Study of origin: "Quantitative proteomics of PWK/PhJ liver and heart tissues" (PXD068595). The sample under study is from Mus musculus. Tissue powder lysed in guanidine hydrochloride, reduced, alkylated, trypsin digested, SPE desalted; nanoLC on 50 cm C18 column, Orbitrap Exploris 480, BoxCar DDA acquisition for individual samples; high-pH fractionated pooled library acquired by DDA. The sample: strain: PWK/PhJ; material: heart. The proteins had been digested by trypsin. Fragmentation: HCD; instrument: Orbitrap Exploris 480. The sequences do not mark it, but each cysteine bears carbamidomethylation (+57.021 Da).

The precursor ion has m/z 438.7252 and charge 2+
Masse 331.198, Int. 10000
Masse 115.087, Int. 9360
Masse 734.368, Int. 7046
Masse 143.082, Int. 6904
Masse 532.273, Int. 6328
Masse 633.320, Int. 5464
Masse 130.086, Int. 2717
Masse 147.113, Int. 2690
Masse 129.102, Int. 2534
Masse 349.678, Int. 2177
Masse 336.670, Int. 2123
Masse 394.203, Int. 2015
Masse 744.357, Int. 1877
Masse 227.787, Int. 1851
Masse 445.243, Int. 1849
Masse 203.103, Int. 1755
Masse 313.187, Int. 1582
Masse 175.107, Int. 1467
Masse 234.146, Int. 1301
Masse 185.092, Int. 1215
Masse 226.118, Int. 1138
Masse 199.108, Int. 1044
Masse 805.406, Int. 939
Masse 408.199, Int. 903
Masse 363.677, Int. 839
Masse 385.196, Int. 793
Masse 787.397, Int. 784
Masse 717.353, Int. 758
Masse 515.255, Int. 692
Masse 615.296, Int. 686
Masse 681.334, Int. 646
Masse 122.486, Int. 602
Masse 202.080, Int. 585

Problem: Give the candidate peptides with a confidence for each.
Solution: AATTSNPSK
Chance of being right: 99%

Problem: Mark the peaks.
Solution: [(331.198, "y3+"), (115.087, "a2+"), (734.368, "y7+"), (143.082, "b2+"), (532.273, "y5+"), (633.320, "y6+"), (130.086, "y1-NH3+"), (147.113, "y1+"), (129.102, "y1-H2O+"), (394.203, "y8-H2O++"), (445.243, "y4+"), (203.103, "int TT"), (313.187, "y3-H2O+"), (175.107, "int TT-CO"), (234.146, "y2+"), (185.092, "int PS"), (226.118, "b3-H2O+"), (805.406, "y8+"), (787.397, "y8-H2O+"), (202.080, "int SN")]

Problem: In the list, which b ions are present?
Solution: b2.

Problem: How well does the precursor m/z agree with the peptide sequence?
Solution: Against the calculated m/z of 438.7247, the error is +1.1 ppm.